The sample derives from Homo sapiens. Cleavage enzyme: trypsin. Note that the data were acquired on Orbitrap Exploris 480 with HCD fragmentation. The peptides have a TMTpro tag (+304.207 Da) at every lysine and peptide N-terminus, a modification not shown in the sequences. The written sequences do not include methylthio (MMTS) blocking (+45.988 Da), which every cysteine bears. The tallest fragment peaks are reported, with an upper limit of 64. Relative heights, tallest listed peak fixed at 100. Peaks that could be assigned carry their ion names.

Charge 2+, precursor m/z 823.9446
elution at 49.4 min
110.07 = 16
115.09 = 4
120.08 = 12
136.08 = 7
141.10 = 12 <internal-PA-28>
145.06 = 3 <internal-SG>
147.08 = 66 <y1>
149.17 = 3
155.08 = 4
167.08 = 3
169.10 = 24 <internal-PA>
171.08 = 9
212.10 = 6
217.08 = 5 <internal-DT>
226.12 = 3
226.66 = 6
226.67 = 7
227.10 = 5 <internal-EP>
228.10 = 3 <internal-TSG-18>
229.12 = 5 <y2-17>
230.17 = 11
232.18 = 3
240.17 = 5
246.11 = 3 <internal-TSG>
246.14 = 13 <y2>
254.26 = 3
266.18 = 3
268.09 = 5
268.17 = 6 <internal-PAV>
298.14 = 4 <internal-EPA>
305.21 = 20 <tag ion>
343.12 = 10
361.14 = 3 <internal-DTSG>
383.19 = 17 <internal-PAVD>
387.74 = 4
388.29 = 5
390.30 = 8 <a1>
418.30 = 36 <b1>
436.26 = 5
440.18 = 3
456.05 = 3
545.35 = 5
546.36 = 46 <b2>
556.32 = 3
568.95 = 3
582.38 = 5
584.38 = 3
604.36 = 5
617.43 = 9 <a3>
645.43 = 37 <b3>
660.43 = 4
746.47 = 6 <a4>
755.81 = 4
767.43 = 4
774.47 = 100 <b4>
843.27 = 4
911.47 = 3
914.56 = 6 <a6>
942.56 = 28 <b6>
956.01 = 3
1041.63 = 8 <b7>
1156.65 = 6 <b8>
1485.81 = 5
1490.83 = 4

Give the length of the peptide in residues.
Residue count: 13.

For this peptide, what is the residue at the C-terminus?
Q, that is, glutamine.

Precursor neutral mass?
Neutral mass: 1645.875 Da; formula: (m/z − 1.00728) × 2.

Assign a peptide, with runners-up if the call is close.
LQVEPAVDTSGVQ
Probability: 99%

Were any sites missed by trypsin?
None.